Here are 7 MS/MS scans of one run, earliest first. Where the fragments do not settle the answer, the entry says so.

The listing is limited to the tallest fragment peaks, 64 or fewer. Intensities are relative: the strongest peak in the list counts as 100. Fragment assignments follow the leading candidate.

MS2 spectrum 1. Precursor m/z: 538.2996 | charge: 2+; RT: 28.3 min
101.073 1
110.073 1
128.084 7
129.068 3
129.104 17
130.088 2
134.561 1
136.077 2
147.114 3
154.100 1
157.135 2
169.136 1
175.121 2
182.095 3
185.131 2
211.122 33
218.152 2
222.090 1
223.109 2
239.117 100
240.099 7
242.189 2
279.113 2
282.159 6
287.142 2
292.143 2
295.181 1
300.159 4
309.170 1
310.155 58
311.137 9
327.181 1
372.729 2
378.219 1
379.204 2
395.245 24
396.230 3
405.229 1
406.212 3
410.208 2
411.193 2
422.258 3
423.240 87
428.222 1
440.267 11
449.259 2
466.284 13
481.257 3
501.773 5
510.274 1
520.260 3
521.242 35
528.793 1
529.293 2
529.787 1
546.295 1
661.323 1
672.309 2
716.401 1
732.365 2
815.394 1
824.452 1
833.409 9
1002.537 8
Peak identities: 175.121 y1+ +R; 546.295 y4+ +ELE; 661.323 y5+ +D; 732.365 y6+ +A; 833.409 y7+ +T; 481.257 y8++ +K; 242.189 b2+ +IK; 287.142 y2-NH3+; 815.394 y7-H2O+; 528.793 precursor-H2O++; 529.293 precursor-H2O++ iso1
Peptide: IKTADELER as its M+1 isotope (90%)
Calculated monoisotopic mass: 1073.5717 Da
Share of listed intensity explained: 5%
Bond coverage: 6 of 8
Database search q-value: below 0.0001
Protein: 2-succinyl-5-enolpyruvyl-6-hydroxy-3-cyclohexene-1-carboxylate synthase (menD, A0AB35FZZ4)
Protein positions: 499-507
Stretches of unproven order: E6-E8

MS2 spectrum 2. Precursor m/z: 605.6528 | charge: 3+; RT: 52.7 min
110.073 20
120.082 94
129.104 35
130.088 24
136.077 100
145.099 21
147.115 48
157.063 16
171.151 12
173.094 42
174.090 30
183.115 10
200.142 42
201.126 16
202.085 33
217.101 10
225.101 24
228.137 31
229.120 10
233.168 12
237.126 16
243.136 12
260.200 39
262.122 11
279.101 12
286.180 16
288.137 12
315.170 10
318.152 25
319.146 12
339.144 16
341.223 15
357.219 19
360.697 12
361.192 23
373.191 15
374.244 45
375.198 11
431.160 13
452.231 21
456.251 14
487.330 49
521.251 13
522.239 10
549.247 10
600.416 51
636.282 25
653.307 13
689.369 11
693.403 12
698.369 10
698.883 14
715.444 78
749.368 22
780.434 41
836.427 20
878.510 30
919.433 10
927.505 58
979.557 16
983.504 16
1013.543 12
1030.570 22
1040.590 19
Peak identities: 147.115 y1+ +K; 260.200 y2+ +I; 374.244 y3+ +N; 487.330 y4+ +L; 600.416 y5+ +L; 715.444 y6+ +D; 878.510 y7+ +Y; 979.557 y8+ +T; 202.085 b2+ +NS; 315.170 b3+ +L; 636.282 b6+ +SHN(-17.03); 749.368 b7+ +L; 129.104 y1-H2O+; 130.088 y1-NH3+; 357.219 y3-NH3+; 698.369 y12-H2O++; 521.251 b5-H2O+; 522.239 b5-NH3+; 919.433 b9-H2O+; 174.090 a2+; 183.115 int SL-H2O; 200.142 int LN-CO; 201.126 int SL; 225.101 int SH; 228.137 int LN; 229.120 int DL; 279.101 int YD; 341.223 int LLN; 456.251 int DLLN; 110.073 Imm-H; 136.077 Imm-Y
Peptide: NSLSHN(-17.03)LSTYDLLNIK (65%); else something unlisted (35%)

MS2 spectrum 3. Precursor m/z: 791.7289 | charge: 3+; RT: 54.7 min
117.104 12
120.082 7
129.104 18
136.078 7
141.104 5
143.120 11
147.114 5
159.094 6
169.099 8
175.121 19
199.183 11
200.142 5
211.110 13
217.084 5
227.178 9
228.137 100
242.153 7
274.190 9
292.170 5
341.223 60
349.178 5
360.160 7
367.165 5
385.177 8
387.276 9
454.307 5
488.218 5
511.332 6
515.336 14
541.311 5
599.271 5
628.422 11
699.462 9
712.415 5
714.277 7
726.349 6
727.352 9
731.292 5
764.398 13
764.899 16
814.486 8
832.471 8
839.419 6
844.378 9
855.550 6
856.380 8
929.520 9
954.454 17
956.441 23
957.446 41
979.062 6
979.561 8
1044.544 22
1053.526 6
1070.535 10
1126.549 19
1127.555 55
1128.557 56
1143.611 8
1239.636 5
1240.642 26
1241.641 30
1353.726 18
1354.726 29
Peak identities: 175.121 y1+ +R; 274.190 y2+ +V; 387.276 y3+ +I; 515.336 y4+ +Q; 628.422 y5+ +L; 699.462 y6+ +A; 814.486 y7+ +D; 929.520 y8+ +D; 1044.544 y9+ +D; 1143.611 y10+ +V; 764.398 y14++; 731.292 b7+; 844.378 b8+ +I; 143.120 a2+; 764.899 y14++ iso1
Peptide: GIDSNDEIPASEVDDDALQIVR as its M+2 isotope (99%)
Calculated monoisotopic mass: 2370.1187 Da
Share of listed intensity explained: 19%
Bond coverage: 12 of 21
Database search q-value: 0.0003
Stretches of unproven order: G1-E7, P9-E12

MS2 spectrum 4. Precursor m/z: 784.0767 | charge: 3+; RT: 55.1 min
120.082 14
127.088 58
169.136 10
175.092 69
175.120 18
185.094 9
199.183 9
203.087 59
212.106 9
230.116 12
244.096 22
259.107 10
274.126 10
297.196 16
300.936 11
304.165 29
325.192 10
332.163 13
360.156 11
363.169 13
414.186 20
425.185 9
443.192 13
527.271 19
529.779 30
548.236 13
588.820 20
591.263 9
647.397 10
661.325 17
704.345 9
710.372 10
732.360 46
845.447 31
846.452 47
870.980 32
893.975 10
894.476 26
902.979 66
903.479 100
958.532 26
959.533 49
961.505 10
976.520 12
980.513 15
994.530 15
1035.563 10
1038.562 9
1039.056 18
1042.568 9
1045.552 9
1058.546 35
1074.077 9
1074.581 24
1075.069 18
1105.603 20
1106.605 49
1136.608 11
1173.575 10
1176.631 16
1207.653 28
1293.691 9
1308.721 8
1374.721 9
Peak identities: 175.120 y1+ +R; 647.397 y5+; 1035.563 y9+; 1136.608 y10+ +T; 1374.721 y12+ +TH; 902.979 y16++; 1038.562 y19++ +GTI; 1074.077 y20++ +A; 203.087 b2+ +AM; 274.126 b3+ +A; 846.452 y7-NH3+; 845.447 y15-H2O++; 870.980 y16-CH4SO++; 893.975 y16-H2O++; 414.186 b5-H2O+; 527.271 b6-H2O+; 1058.546 b11-H2O+; 175.092 a2+; 212.106 int AGT-H2O; 230.116 int AGT; 332.163 int PSF; 120.082 Imm-F; 894.476 y16-H2O++ iso1; 903.479 y16++ iso1; 1039.056 y19++ iso1; 1074.581 y20++ iso1
Peptide: AMAGTIPSFVTHTATTDVLIM(+15.99)R as its M+1 isotope (90%)
Calculated monoisotopic mass: 2348.1868 Da
Share of listed intensity explained: 50%
Bond coverage: 8 of 21
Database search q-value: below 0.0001
Stretches of unproven order: A1-M2, G4-I6, P7-V10, T11-H12, A14-D17, V18-M21

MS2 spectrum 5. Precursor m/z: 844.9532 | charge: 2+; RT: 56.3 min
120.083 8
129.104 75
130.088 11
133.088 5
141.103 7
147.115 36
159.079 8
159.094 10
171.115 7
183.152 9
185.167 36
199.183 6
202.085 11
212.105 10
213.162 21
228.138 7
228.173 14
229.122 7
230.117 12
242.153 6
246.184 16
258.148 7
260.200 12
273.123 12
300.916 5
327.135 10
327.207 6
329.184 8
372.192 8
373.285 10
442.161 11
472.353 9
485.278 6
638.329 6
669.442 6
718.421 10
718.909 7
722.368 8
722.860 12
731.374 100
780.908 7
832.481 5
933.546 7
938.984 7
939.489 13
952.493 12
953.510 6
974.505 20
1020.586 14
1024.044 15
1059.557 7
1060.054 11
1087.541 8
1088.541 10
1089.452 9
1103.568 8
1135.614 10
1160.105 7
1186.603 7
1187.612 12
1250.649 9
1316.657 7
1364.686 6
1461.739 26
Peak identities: 147.115 y1+ +K; 260.200 y2+ +I; 373.285 y3+ +L; 933.546 y8+; 1020.586 y9+ +S; 1135.614 y10+ +N(+0.98); 1250.649 y11+ +D; 1364.686 y12+ +N; 1461.739 y13+ +P; 731.374 y13++; 780.908 y14++ +V; 228.173 b2+ +KV; 129.104 y1-H2O+; 130.088 y1-NH3+; 722.368 y13-H2O++; 722.860 y13-NH3++; 273.123 int SAN; 327.135 int PND; 442.161 int PNDN(+0.98); 120.083 Imm-F
Peptide: KVPNDN(+0.98)SANLFDLIK (98%)
Calculated monoisotopic mass: 1687.8781 Da
Share of listed intensity explained: 49%
Bond coverage: 10 of 14
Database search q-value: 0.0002
Protein: PTS system mannose-specific EIIAB component (KII88_09040, A0AB35G189)
Protein positions: 297-311
Stretches of unproven order: A8-D12

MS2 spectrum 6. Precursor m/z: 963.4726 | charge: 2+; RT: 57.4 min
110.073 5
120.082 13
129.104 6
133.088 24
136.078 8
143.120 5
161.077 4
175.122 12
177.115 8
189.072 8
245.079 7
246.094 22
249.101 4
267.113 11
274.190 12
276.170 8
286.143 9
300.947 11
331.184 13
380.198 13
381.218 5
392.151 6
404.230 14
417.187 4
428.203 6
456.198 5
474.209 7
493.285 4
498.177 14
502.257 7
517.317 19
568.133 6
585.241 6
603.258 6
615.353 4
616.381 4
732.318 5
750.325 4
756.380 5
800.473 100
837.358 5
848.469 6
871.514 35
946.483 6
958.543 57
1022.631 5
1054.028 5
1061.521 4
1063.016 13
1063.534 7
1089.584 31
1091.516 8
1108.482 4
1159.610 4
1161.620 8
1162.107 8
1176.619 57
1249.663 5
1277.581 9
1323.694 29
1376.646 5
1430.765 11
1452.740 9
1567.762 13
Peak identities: 175.122 y1+ +R; 276.170 y2+ +T; 404.230 y3+ +Q; 517.317 y4+ +L; 616.381 y5+ +V; 800.473 y7+ +PS; 871.514 y8+ +A; 958.543 y9+ +S; 1089.584 y10+ +M; 1176.619 y11+ +S; 1323.694 y12+ +F; 1452.740 y13+ +E; 1567.762 y14+ +D; 189.072 b2+ +GM; 246.094 b3+ +G; 474.209 b5+ +LD; 603.258 b6+ +E; 750.325 b7+ +F; 837.358 b8+ +S; 456.198 b5-H2O+; 585.241 b6-H2O+; 732.318 b7-H2O+; 161.077 a2+; 245.079 int DE; 286.143 int GLD; 392.151 int DEF; 417.187 int MGLD; 120.082 Imm-F
Peptide: GMGLDEFSMSAPSVLQTR (99%)
Calculated monoisotopic mass: 1924.9023 Da
Share of listed intensity explained: 64%
Bond coverage: 15 of 17
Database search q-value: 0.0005
Specificity: one end was not made by the enzyme
Stretches of unproven order: G1-M2, P12-S13

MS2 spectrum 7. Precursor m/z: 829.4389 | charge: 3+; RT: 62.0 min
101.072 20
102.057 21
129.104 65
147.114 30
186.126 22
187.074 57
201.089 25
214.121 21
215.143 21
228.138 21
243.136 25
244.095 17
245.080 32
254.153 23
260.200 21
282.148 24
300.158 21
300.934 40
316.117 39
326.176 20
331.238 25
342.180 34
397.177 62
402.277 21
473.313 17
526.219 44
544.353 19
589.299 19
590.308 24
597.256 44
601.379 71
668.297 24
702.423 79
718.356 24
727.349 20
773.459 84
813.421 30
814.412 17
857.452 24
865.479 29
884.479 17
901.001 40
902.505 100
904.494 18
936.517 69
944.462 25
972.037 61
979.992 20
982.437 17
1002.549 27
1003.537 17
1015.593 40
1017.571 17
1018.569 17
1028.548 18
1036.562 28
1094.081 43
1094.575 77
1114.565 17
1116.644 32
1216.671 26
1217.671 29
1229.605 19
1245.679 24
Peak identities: 147.114 y1+ +K; 260.200 y2+ +L; 331.238 y3+ +A; 402.277 y4+ +A; 473.313 y5+ +A; 544.353 y6+ +A; 601.379 y7+ +G; 702.423 y8+ +T; 773.459 y9+ +A; 902.505 y10+ +E; 1015.593 y11+ +L; 1116.644 y12+ +T; 1245.679 y13+ +E; 865.479 y17++; 901.001 y18++ +A; 936.517 y19++ +A; 972.037 y20++ +A; 1036.562 y21++ +E; 1094.081 y22++ +D; 187.074 b2+ +EG; 300.158 b3+ +L; 129.104 y1-H2O+; 282.148 b3-H2O+; 397.177 b4-H2O+; 526.219 b5-H2O+; 597.256 b6-H2O+; 668.297 b7-H2O+; 727.349 b14-H2O++; 102.057 a1+; 201.089 int EA; 214.121 int AAA; 215.143 int TL; 243.136 int EL; 244.095 int NE; 245.080 int DE; 316.117 int DEA; 1094.575 y22++ iso1
Peptide: EGLDEAAANELKETLEATGAAAALK (75%); else something unlisted (25%)

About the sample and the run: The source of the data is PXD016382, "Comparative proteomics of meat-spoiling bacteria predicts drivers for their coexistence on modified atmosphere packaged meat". Sample conditions: material: bacterial cells; medium: meat simulation medium; time: exponential growth phase. The protease used was trypsin. These are HCD spectra acquired on Q Exactive HF-X.